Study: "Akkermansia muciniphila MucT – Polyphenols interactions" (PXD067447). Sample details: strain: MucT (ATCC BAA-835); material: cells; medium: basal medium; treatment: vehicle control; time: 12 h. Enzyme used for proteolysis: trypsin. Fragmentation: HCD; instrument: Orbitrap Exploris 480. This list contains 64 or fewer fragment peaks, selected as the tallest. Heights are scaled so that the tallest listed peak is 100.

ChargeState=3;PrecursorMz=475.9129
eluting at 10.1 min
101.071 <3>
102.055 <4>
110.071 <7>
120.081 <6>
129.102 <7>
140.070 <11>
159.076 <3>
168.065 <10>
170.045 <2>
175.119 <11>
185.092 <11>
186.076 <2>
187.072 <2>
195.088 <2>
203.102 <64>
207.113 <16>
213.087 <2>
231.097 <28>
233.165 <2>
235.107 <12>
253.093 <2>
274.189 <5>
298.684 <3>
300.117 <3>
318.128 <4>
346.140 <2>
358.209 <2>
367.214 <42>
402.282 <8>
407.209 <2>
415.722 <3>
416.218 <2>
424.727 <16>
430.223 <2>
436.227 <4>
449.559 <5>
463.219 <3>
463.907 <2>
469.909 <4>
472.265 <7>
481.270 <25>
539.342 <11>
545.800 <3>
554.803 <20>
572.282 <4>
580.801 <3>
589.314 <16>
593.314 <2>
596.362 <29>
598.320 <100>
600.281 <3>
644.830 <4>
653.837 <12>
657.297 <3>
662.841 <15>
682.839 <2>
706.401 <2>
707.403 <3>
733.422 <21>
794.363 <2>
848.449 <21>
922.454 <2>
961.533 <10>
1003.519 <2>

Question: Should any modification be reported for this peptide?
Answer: Nope.

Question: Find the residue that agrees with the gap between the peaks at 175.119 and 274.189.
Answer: Here the gap is 99.070, a match for valine (V) with its residue mass of 99.068.

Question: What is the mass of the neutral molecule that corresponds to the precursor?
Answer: 1424.717 Da, obtained as 3 × (m/z − 1.00728).

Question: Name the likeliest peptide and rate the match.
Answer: TESFLDHGHKVR (confidence 0.99)

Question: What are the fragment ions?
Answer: 598.320 (y10++) | 203.102 (a2) | 367.214 (y6++) | 596.362 (y5) | 231.097 (b2) | 481.270 (y8++) | 848.449 (y7) | 733.422 (y6) | 554.803 (y9++) | 589.314 (y10-H2O++) | 207.113 (SF-CO internal) | 424.727 (y7++) | 662.841 (y11++) | 235.107 (SF internal) | 653.837 (y11-H2O++) | 175.119 (y1) | 539.342 (y4) | 961.533 (y8) | 402.282 (y3) | 110.071 (immonium H) | 472.265 (y8-H2O++) | 120.081 (immonium F) | 274.189 (y2) | 102.055 (immonium E) | 469.909 (precursor-H2O+++) | 318.128 (b3) | 545.800 (y9-H2O++) | 415.722 (y7-H2O++) | 463.219 (SFLD internal) | 300.117 (b3-H2O) | 298.684 (y5++) | 195.088 (HG internal) | 213.087 (b2-H2O) | 253.093 (DH internal) | 416.218 (y7-NH3++)

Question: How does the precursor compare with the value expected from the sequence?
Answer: The theoretical value, m/z 475.9126, yields a relative error of +0.6 ppm.

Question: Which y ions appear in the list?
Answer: y1, y2, y3, y4, y5, y6, y7, y8, y9, y10 and y11.

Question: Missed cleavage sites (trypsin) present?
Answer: 1, namely after K10.

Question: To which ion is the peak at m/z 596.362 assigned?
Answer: At m/z 596.362 the ion is y5, which denotes the last 5 residues (GHKVR), charge 1+.